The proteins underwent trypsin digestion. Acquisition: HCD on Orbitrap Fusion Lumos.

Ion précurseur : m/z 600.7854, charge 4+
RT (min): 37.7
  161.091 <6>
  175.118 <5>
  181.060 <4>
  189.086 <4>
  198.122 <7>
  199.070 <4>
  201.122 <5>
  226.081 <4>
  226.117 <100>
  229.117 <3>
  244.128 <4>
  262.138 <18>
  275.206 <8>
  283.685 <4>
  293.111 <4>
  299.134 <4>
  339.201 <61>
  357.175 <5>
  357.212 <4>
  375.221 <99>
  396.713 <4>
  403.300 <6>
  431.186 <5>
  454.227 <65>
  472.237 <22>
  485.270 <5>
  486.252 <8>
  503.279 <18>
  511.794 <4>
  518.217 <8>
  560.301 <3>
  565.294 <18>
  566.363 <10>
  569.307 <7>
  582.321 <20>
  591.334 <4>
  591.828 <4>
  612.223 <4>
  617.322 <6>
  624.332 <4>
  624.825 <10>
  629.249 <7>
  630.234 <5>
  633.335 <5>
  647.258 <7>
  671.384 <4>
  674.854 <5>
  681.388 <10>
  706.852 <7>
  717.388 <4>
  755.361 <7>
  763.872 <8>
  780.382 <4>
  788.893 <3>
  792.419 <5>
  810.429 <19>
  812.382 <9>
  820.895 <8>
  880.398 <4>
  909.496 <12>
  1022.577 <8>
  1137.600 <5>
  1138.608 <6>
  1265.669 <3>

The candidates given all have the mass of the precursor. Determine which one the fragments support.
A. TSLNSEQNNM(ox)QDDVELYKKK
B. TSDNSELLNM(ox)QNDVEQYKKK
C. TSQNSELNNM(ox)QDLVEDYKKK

The answer is TSQNSELNNM(ox)QDLVEDYKKK, option C.

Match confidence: almost certain
Fragment assignments:
a2 161.091
b2 189.086
y2 275.206
y4^2+ 283.685
b3-H2O 299.134
internal-ELN 357.175
y6-H2O^2+ 396.713
y3 403.300
b4 431.186
y8-NH3^2+ 503.279
y8^2+ 511.794
b5 518.217
y9-H2O^2+ 560.301
y4 566.363
y9^2+ 569.307
y10-H2O^2+ 624.332
y10-NH3^2+ 624.825
b6-H2O 629.249
b6-NH3 630.234
y10^2+ 633.335
b6 647.258
y11-CH4SO^2+ 674.854
y5 681.388
y11^2+ 706.852
y12-NH3^2+ 755.361
y12^2+ 763.872
y13-CH4SO^2+ 788.893
y6-H2O 792.419
y6 810.429
y13-NH3^2+ 812.382
y13^2+ 820.895
y7 909.496
y8 1022.577
y9 1137.600
y9 iso1 1138.608
y10 1265.669